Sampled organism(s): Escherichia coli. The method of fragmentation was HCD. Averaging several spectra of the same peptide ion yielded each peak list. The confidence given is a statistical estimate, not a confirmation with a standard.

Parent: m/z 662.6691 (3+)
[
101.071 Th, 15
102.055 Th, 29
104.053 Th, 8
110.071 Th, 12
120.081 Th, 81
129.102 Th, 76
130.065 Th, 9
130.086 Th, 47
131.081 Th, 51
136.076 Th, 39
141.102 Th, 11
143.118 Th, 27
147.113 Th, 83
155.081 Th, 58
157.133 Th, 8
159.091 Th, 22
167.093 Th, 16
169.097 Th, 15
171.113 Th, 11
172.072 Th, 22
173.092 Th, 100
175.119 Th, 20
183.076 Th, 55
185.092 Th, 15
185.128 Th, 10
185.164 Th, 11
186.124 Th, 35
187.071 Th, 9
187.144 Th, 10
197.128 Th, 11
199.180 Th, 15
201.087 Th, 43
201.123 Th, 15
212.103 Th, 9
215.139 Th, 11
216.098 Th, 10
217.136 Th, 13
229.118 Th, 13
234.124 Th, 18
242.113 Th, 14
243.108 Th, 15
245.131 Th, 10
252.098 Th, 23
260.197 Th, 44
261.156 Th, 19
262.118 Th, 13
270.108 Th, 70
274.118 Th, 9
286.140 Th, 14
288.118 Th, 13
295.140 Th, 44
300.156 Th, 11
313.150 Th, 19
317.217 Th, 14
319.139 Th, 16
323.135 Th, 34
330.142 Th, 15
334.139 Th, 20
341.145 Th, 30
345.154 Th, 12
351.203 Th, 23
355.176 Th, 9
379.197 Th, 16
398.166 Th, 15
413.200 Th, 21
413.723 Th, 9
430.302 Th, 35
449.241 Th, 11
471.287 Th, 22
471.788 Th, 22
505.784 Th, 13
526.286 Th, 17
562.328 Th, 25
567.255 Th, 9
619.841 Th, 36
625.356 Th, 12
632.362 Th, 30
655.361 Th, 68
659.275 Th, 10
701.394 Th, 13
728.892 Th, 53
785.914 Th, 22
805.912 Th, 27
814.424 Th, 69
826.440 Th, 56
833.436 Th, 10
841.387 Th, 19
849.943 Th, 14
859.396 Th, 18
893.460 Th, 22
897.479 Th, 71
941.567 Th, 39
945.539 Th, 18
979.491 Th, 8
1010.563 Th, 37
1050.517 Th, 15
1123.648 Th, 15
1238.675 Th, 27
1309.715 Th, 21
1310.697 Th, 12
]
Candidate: EASAGNFADLLAH[+57.0215]SDGLIK (prob. 99%)
Modified residues: carbamidomethylation on H13 | Chemical formula: C86H136N24O30 | Backbone bonds with an ion: 16 of 18 | Protein's organism: Escherichia coli
Assigned peaks:
173.092	a2
147.113	y1
120.081	imm F
129.102	y1-H2O
897.479	y8
270.108	b3-H2O
814.424	y15²⁺
655.361	y12²⁺
826.440	y7
183.076	b2-H2O
728.892	y13²⁺
130.086	y1-NH3
260.197	y2
201.087	b2
1010.563	y9
619.841	y11²⁺
430.302	y4
341.145	b4-H2O
632.362	y6
102.055	a1
143.118	GL-CO internal
1238.675	y11
805.912	y15-NH3²⁺
562.328	y10²⁺
785.914	y14²⁺
172.072	GN internal
893.460	y17²⁺
1309.715	y12
334.139	FAD internal
234.124	NF-CO internal
319.139	GNF internal
243.108	AGN internal
330.142	SAGN internal
398.166	b5-H2O
1123.648	y10
201.123	DL-CO internal
849.943	y16²⁺
286.140	DGL internal
262.118	NF internal
505.784	y9²⁺
229.118	DL internal
288.118	b3
1310.697	y12 13C
110.071	imm H
300.156	ADL internal
171.113	GL internal
449.241	y8²⁺
185.128	LA internal
216.098	SAG internal
187.144	y3²⁺
659.275	b7-H2O
187.071	AD internal
413.723	y7²⁺
157.133	LA-CO internal